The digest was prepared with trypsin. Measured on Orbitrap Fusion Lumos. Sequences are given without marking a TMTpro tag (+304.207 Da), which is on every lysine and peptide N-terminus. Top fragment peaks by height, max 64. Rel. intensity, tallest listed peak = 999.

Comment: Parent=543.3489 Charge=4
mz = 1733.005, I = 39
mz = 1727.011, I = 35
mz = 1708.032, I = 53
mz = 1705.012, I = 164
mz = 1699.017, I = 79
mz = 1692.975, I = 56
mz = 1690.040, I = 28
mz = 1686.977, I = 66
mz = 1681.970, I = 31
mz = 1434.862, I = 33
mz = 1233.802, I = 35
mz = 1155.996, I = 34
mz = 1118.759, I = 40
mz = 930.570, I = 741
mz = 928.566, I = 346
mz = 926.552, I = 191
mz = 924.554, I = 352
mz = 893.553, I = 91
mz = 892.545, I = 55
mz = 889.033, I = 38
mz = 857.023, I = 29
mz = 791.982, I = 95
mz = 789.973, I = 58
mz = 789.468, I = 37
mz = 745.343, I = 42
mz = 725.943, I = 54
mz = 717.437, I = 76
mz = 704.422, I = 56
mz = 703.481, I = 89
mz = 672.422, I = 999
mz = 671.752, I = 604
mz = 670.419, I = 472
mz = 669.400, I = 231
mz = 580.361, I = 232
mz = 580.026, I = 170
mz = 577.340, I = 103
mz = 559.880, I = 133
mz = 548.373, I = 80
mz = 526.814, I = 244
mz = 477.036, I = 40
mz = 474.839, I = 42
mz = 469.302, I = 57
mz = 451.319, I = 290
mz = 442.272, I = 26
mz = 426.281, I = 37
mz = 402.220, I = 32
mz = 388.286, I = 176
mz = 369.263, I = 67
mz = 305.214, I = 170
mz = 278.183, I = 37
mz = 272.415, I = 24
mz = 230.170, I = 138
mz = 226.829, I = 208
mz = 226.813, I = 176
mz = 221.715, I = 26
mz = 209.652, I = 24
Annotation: {"y1 +K": 451.32, "y7": 1118.76, "y7^2+": 559.88, "y10^2+ +AED": 717.44, "b1^2+ +K": 369.26, "b3^2+ +AE": 469.30, "b4^2+ +D": 526.81, "b5^2+ +T": 577.34, "b7^2+ +LA": 669.40, "b8^2+ +L": 725.94, "y3-NH3": 703.48, "whole tag": 305.21}
Best hit: KAEDTLALLRK (almost certain)
Formula: C79[13C]21H175N19[15N]6O26; Theoretical neutral mass: 2169.3667 Da; Mass error: -0.1 ppm; Bond coverage: 7 of 10; Precursor neutral mass: 2169.366 Da; Order not shown by the fragments: A2-E3, L6-A7, L9-R10